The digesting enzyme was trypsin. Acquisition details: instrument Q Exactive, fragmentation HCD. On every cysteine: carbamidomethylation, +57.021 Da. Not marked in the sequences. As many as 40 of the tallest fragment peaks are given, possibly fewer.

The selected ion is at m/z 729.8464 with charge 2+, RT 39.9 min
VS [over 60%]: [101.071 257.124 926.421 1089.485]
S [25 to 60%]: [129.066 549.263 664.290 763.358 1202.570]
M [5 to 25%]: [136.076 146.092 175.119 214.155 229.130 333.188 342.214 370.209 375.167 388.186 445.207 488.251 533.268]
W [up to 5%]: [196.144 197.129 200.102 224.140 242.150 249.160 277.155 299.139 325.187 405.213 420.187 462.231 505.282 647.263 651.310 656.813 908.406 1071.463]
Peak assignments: 175.12 y1, 333.19 y3, 462.23 y4, 549.26 y5, 664.29 y6, 763.36 y7, 926.42 y8, 1089.49 y9, 1202.57 y10, 129.07 b2, 257.12 b3, 370.21 b4, 533.27 b5, 445.21 y4-NH3, 647.26 y6-NH3, 908.41 y8-H2O, 656.81 y11-H2O 2+, 101.07 a2, 229.13 a3, 342.21 a4, 200.10 int. AQ, 214.16 int. QL-CO, 242.15 int. QL, 249.16 int. LY-CO, 277.16 int. LY, 405.21 int. QLY, 136.08 immonium Y
ID: GAQLYYVDSEGTR (very high)
Calculated mass: 1457.6787 Da
Mass error: -0.3 ppm
Bonds covered: 10 of 12
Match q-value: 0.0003
Neutral mass: 1457.678 Da
Stretches of unproven order: G1-A2, G11-T12